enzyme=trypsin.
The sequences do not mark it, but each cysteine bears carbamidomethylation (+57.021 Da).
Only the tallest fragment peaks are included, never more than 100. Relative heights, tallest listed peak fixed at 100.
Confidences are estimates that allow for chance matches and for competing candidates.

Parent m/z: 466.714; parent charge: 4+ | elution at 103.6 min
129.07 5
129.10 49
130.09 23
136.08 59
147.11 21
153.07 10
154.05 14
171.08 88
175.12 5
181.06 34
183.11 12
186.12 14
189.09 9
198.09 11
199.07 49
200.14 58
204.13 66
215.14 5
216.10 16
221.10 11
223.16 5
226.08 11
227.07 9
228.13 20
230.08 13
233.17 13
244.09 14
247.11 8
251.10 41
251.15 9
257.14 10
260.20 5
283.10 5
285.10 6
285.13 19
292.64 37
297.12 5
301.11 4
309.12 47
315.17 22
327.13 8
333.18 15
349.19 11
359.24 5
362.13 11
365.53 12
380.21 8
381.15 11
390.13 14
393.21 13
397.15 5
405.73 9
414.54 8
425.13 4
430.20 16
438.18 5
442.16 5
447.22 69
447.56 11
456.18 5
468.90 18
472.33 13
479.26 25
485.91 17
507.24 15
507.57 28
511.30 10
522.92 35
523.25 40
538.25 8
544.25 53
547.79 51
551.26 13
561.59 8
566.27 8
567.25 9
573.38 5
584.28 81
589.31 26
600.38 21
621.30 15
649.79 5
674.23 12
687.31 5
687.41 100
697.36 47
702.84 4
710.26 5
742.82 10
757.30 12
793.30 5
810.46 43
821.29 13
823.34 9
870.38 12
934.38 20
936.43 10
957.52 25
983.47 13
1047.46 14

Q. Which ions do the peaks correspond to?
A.
  147.11 y1+ +K
  204.13 y2+ +G
  333.18 y3+ +E
  447.22 y4+ +N
  584.28 y5+ +H
  292.64 y5++
  697.36 y6+ +L
  349.19 y6++
  405.73 y7++ +L
  957.52 y8+ +F
  479.26 y8++
  547.79 y9++ +H
  365.53 y9+++
  621.30 y10++ +M[Oxidation]
  414.54 y10+++
  702.84 y11++ +Y
  468.90 y11+++
  507.24 y12+++ +D
  129.10 y1-H2O+
  130.09 y1-NH3+
  186.12 y2-H2O+
  315.17 y3-H2O+
  430.20 y4-NH3+
  566.27 y5-H2O+
  567.25 y5-NH3+
  589.31 y10-CH4SO++
  199.07 b2-H2O+
  327.13 b3-H2O+
  442.16 b4-H2O+
  189.09 a2+
  283.10 int. NEG-H2O
  301.11 int. NEG
  381.15 int. HNE
  438.18 int. HNEG
  511.30 int. HFLL
  136.08 immonium Y
  507.57 y12+++ isotope

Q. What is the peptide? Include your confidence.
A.
1. ESQDYM[Oxidation]HFLLHNEGK (high, 99%)

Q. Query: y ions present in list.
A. y1, y2, y3, y4, y5, y6, y7, y8, y9, y10, y11 and y12.

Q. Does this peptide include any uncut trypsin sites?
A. No.